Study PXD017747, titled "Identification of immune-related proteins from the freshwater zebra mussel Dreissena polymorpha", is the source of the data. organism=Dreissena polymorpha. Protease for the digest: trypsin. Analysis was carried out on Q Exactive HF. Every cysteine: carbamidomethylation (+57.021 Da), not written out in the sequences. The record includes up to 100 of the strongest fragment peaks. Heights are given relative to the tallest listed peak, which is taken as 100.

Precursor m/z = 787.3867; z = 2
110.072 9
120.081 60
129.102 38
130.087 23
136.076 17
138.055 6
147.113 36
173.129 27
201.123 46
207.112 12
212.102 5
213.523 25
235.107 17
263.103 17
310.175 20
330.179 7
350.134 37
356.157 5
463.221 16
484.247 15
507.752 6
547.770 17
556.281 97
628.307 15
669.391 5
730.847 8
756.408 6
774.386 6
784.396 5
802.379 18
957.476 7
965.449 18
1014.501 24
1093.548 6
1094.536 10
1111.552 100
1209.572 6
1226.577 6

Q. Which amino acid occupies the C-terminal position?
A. The residue is lysine (K).

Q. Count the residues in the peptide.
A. Peptide length = 14 residues.

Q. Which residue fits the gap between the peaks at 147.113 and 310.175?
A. The residue matching the gap of 163.062 is tyrosine (Y), residue mass 163.063.

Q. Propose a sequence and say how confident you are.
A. ISFDPGSNKNGFYK (very high)

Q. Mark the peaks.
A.
147.11 → y1
310.18 → y2
628.31 → y5
756.41 → y6
957.48 → y8
1014.50 → y9
507.75 → y9^2
1111.55 → y10
556.28 → y10^2
1226.58 → y11
730.85 → y13^2
201.12 → b2
463.22 → b4
129.10 → y1-H2O
130.09 → y1-NH3
1093.55 → y10-H2O
1094.54 → y10-NH3
547.77 → y10-NH3^2
330.18 → b3-H2O
173.13 → a2
207.11 → int. SF-CO
235.11 → int. SF
263.10 → int. FD
350.13 → int. SFD
356.16 → int. PGSN
120.08 → immonium F
136.08 → immonium Y

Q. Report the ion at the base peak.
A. The ion observed at m/z 1111.552 is y10. It represents the last 10 residues (PGSNKNGFYK), charge 1+.

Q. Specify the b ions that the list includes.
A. b2 and b4.